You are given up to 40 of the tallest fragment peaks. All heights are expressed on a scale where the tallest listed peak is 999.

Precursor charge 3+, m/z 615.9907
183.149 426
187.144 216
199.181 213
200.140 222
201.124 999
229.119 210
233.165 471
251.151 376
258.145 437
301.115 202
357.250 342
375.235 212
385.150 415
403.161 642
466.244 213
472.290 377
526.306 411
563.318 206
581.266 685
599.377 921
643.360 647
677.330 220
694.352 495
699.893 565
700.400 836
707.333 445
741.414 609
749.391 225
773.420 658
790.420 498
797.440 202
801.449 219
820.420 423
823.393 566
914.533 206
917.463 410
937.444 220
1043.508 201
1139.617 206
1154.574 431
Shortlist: {"GNEFLFSHLW[+15.9949]PLIEK": "90%"}
PTMs: oxidation on W10; Formula: C89H128N20O23; Calculated mass: 1844.9461 Da; Precursor error: +2.2 ppm; Bond coverage: 7 of 14; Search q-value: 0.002; Protein match: Isoamyl acetate-hydrolyzing esterase 1 homolog (IAH1, Q2TAA2); Location: 204-218; Measured neutral mass: 1844.950 Da
Interpreted peaks: y5 (599.377), y6 +W[+15.9949] (801.449), y7 +L (914.533), y8++ +H (526.306), y10++ +FS (643.360), y11++ +L (699.893), y12++ +F (773.420), b3 +GNE (301.115), y2-H2O (258.145), y11++ 13C (700.400)

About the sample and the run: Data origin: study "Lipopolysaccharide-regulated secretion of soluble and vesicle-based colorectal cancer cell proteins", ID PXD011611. Sample origin: Homo sapiens. Protease for the digest: trypsin. The measurements used Q Exactive as the mass spectrometer and HCD for fragmentation.